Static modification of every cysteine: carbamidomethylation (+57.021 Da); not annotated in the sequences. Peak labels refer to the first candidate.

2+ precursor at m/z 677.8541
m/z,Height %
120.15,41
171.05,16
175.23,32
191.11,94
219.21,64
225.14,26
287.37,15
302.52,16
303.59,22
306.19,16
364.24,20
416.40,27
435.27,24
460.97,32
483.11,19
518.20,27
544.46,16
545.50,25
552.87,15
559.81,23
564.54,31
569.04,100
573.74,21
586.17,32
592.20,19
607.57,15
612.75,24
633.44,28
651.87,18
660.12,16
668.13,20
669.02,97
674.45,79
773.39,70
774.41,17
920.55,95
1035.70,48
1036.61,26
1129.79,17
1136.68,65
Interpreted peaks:
y1	175.23
y3	416.40
y4	545.50
y5	674.45
y6	773.39
y7	920.55
y7²⁺	460.97
y8	1035.70
y9	1136.68
y9²⁺	569.04
b2	219.21
b4	435.27
y10-H2O²⁺	633.44
a2	191.11
p-H2O²⁺	669.02
immonium F	120.15
y6 M+1	774.41
y8 M+1	1036.61
Assignment: AFTDFVEELKR (prob. 99%)
Precursor mass error: +0.6 ppm | Explained intensity: 68% | Precursor neutral mass: 1353.694 Da | Order not fixed by the main ion series: A1-F2, L9-K10

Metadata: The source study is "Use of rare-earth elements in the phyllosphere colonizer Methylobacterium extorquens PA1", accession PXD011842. Sample from Methylorubrum extorquens PA1. The sample: strain: PA1; material: bacterial cells; setting: in planta (Arabidopsis thaliana phyllosphere). The proteins had been digested by trypsin. Instrument: Orbitrap Fusion (fragmentation by HCD). The fragment scans are low resolution (about ±0.5 m/z).